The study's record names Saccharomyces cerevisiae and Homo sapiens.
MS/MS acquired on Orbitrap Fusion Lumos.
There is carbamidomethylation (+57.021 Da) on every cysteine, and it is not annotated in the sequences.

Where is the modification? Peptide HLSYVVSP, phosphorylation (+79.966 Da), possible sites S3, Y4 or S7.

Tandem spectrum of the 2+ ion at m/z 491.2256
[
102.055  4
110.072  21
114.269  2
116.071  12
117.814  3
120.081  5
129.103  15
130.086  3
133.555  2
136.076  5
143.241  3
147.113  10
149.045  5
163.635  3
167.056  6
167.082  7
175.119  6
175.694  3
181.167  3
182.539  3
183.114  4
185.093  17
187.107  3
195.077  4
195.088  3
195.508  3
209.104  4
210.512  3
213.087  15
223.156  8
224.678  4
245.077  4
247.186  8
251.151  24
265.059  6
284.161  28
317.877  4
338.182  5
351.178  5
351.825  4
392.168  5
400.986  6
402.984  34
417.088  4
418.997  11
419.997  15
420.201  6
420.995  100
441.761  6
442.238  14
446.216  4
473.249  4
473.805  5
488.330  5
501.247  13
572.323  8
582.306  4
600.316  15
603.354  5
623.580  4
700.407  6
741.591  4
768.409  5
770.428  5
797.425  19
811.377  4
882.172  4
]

S7 bears the modification, and the peptide is HLSYVVS[Phospho]P. Fits S7, not Y4: b4 at 501.247 and b5 at 600.316. The fragment evidence, b3 at 338.182, b4 at 501.247 and b5 at 600.316, agrees with S7 but not with S3.

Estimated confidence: secure, 99%
Labelled peaks:
110.072  H immonium
116.071  y1
136.076  Y immonium
185.093  y2-H3PO4
223.156  a2
251.151  b2
265.059  y2-H2O
284.161  y3-H3PO4
338.182  b3
442.238  precursor-H3PO4 2+
473.249  a4
501.247  b4
572.323  a5
582.306  b5-H2O
600.316  b5
768.409  b7-H3PO4